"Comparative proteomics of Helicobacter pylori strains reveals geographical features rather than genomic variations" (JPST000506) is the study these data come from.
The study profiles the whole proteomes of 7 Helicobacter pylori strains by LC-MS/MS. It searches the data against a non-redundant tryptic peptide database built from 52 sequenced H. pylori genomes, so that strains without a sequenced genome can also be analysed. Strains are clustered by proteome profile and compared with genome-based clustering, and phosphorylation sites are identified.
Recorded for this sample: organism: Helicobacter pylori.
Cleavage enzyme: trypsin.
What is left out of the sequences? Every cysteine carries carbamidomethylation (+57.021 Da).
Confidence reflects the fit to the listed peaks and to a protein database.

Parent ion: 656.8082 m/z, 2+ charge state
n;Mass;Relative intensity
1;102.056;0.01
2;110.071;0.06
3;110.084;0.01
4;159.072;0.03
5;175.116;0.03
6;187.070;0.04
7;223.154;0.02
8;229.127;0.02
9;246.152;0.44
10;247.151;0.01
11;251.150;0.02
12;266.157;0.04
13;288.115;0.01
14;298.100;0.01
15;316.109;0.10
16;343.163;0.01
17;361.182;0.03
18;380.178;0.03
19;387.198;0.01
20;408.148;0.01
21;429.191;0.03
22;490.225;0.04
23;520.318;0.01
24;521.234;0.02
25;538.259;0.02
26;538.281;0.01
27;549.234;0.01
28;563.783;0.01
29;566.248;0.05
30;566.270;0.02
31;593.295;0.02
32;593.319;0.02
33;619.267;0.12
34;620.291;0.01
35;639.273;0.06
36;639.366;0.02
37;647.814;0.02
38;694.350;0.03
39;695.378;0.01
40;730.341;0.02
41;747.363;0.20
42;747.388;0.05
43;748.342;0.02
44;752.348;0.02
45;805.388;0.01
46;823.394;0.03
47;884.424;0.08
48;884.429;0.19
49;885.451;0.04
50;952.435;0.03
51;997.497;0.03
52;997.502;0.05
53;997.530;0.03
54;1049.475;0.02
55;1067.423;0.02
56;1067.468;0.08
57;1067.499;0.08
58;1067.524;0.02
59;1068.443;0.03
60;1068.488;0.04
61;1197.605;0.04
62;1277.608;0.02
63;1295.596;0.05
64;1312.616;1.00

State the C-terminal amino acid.
The residue is arginine (R).

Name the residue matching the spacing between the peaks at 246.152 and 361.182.
Peak-to-peak difference 115.030; matches aspartate (D), residue mass 115.027.

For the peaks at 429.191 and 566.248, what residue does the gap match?
Subtraction gives 137.057, which matches the residue mass of histidine (H) (137.059).

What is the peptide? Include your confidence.
* DAELHKEEDAR, 0.99

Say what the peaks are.
y1 175.116, y2 246.152, y3 361.182, y4 490.225, y5 619.267, y6 747.363, y7 884.424, y8 997.502, y9^2 563.783, y10 1197.605, b2 187.070, b3 316.109, b4 429.191, b5 566.248, b6 694.350, b7 823.394, b8 952.435, b9 1067.468, y2-17 229.127, y6-17 730.341, b3-18 298.100, b7-18 805.388, a3 288.115, a5 538.259, prec-18^2 647.814, prec 1312.616, internal-LH-28 223.154, internal-LH 251.150, immonium E 102.056, immonium H 110.071